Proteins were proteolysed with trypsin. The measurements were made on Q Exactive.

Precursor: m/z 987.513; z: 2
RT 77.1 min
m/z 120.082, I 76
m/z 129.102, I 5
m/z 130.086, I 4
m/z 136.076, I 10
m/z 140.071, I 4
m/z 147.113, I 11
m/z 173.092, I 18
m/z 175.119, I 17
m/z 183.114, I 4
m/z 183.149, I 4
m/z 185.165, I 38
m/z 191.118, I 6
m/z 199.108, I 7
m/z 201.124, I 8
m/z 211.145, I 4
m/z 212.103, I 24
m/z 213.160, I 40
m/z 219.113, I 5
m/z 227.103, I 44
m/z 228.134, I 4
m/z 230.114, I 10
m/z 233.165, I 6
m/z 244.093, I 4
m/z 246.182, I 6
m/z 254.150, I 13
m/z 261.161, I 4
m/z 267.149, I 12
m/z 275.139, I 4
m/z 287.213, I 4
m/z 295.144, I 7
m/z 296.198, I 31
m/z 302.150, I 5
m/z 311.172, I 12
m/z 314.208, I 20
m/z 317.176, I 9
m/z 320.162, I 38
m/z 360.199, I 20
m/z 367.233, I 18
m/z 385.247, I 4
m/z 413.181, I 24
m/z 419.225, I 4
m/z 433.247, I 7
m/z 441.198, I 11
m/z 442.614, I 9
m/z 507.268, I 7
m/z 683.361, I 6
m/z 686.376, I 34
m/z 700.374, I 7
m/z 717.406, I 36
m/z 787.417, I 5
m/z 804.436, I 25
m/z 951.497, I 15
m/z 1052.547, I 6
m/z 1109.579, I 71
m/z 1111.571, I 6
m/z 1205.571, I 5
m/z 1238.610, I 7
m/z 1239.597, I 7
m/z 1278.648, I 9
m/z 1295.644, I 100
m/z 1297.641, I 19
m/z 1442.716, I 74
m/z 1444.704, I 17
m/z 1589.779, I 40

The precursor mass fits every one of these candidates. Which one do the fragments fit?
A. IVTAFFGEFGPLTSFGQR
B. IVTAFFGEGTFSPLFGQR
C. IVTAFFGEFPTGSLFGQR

B. Matched b and y ions per candidate: 11 for A, 15 for B and 11 for C.

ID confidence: secure
Peaks accounted for: 175.119 (y1+), 360.199 (y3+), 507.268 (y4+), 717.406 (y6+), 804.436 (y7+), 951.497 (y8+), 1052.547 (y9+), 1109.579 (y10+), 1238.610 (y11+), 1295.644 (y12+), 1442.716 (y13+), 1589.779 (y14+), 213.160 (b2+), 314.208 (b3+), 385.247 (b4+), 700.374 (y6-NH3+), 787.417 (y7-NH3+), 296.198 (b3-H2O+), 367.233 (b4-H2O+), 1239.597 (b12-H2O+), 185.165 (a2+), 173.092 (internal TA), 183.114 (internal VT-H2O), 183.149 (internal PL-CO), 191.118 (internal AF-CO), 201.124 (internal VT), 211.145 (internal PL), 219.113 (internal AF), 233.165 (internal LF-CO), 244.093 (internal GEG), 261.161 (internal LF), 267.149 (internal FF-CO), 295.144 (internal FF), 302.150 (internal TAF-H2O), 320.162 (internal TAF), 120.082 (imm(F))